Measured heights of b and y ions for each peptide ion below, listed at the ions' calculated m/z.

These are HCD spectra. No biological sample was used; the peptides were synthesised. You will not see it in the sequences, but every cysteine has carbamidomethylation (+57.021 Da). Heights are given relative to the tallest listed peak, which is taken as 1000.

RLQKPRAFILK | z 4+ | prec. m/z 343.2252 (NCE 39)
147.113 (860) [y1]
260.197 (340) [y2]
270.192 (1000) [b2]
312.203 (30) [b5^2]
333.207 (20) [b8^3]
373.281 (30) [y3]
374.247 (10) [y6^2]
390.254 (240) [b6^2]
398.251 (470) [b3]
422.774 (70) [y7^2]
425.772 (220) [b7^2]
499.306 (210) [b8^2]
526.346 (110) [b4]
555.848 (20) [b9^2]
607.393 (20) [y10^2]
623.399 (40) [b5]
747.488 (20) [y6]
844.540 (30) [y7]

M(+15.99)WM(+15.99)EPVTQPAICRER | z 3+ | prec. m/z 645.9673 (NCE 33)
175.119 (100) [y1]
334.122 (120) [b2]
451.237 (60) [y7^2]
481.157 (70) [b3]
515.267 (40) [y8^2]
565.790 (130) [y9^2]
610.200 (30) [b4]
615.325 (60) [y10^2]
620.293 (20) [y4]
663.851 (1000) [y11^2]
728.372 (430) [y12^2]
801.890 (310) [y13^2]
894.930 (50) [y14^2]
901.467 (40) [y7]

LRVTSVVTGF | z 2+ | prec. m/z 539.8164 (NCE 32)
166.086 (720) [y1]
223.108 (600) [y2]
270.192 (20) [b2]
324.155 (270) [y3]
328.708 (20) [b6^2]
378.242 (10) [b7^2]
423.224 (20) [y4]
428.766 (80) [b8^2]
457.277 (10) [b9^2]
470.309 (20) [b4]
522.292 (10) [y5]
557.341 (120) [b5]
656.409 (800) [b6]
755.477 (1000) [b7]
856.525 (390) [b8]
913.547 (300) [b9]

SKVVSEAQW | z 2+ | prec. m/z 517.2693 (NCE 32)
205.097 (1000) [y1]
216.134 (380) [b2]
315.203 (380) [b3]
333.156 (130) [y2]
414.271 (420) [b4]
501.303 (100) [b5]
630.346 (220) [b6]
701.383 (310) [b7]
829.441 (360) [b8]

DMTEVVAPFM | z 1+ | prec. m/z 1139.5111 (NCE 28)
247.075 (120) [b2]
297.127 (170) [y2]
348.122 (120) [b3]
394.180 (1000) [y3]
465.217 (660) [y4]
477.165 (600) [b4]
576.233 (970) [b5]
675.302 (500) [b6]
746.339 (280) [b7]

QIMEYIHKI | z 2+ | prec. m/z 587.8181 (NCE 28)
132.102 (70) [y1]
242.150 (270) [b2]
260.197 (440) [y2]
373.190 (30) [b3]
397.256 (430) [y3]
401.727 (30) [y6^2]
467.247 (190) [y7^2]
502.233 (30) [b4]
510.340 (170) [y4]
522.271 (170) [b8^2]
523.789 (30) [y8^2]
665.296 (40) [b5]
673.403 (430) [y5]
778.380 (470) [b6]
802.446 (450) [y6]
933.486 (1000) [y7]
1046.570 (70) [y8]

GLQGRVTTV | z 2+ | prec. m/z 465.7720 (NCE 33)
118.086 (180) [y1]
171.113 (230) [b2]
219.134 (240) [y2]
299.171 (40) [b3]
320.182 (10) [y3]
380.719 (30) [y7^2]
512.294 (110) [b5]
575.351 (30) [y5]
611.362 (60) [b6]
632.373 (870) [y6]
712.410 (150) [b7]
760.431 (1000) [y7]
813.458 (90) [b8]

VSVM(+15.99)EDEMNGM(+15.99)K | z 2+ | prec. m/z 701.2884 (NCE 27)
147.113 (120) [y1]
187.108 (420) [b2]
286.176 (110) [b3]
294.148 (70) [y2]
351.170 (210) [y3]
433.212 (190) [b4]
465.213 (260) [y4]
558.704 (980) [y9^2]
562.254 (50) [b5]
596.253 (200) [y5]
608.238 (870) [y10^2]
651.754 (350) [y11^2]
677.281 (60) [b6]
725.296 (240) [y6]
806.324 (20) [b7]
840.323 (560) [y7]
969.365 (920) [y8]
1051.407 (30) [b9]
1116.401 (1000) [y9]
1215.469 (210) [y10]
1302.501 (190) [y11]